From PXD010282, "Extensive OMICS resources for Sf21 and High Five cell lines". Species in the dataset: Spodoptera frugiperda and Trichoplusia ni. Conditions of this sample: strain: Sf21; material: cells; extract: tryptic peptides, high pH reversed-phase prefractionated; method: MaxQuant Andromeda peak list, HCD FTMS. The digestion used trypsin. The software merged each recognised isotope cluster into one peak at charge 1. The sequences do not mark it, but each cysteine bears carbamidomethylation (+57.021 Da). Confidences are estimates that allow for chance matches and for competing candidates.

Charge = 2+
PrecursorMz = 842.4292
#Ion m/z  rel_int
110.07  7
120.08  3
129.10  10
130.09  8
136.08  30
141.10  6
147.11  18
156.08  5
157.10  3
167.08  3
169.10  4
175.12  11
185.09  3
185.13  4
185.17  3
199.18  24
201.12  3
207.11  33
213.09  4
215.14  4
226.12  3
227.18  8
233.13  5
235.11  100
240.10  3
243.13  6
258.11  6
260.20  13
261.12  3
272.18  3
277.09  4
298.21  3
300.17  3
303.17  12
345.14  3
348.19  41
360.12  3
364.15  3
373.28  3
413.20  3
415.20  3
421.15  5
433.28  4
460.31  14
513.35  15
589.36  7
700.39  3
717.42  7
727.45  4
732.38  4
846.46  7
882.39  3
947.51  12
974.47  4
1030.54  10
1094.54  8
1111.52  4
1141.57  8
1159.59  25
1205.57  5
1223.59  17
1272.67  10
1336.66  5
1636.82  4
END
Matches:
1. YALIEM(ox)TEQESIIK, 0.99
Mods: oxidation on M6
Chemical formula: C74H122N16O26S
Precursor error: +0.1 ppm
Intensity explained: 76%
Bond coverage: 12 of 13
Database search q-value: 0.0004
From protein: Probable splicing factor, arginine/serine-rich 7 isoform X1 (LOC118266089, A0A2H1VGH1)
Precursor neutral mass: 1682.844 Da
Explained peaks:
ion	m/z
y1-H2O	129.10
y1-NH3	130.09
Imm-Y	136.08
y1	147.11
internal AL	185.13
internal LI-CO	199.18
internal SI	201.12
a2	207.11
internal IE-CO	215.14
internal LI	227.18
b2	235.11
internal EQ-H2O	240.10
internal IE	243.13
internal EQ	258.11
y2	260.20
internal EM(ox)	277.09
internal ALI	298.21
internal QES	345.14
b3	348.19
y3	373.28
y4	460.31
y5	589.36
y6-NH3	700.39
y6	717.42
y7	846.46
y8	947.51
y9-CH4SO	1030.54
y9	1094.54
y10-CH4SO	1159.59
y10-H2O	1205.57
y10	1223.59
y11-CH4SO	1272.67
y11	1336.66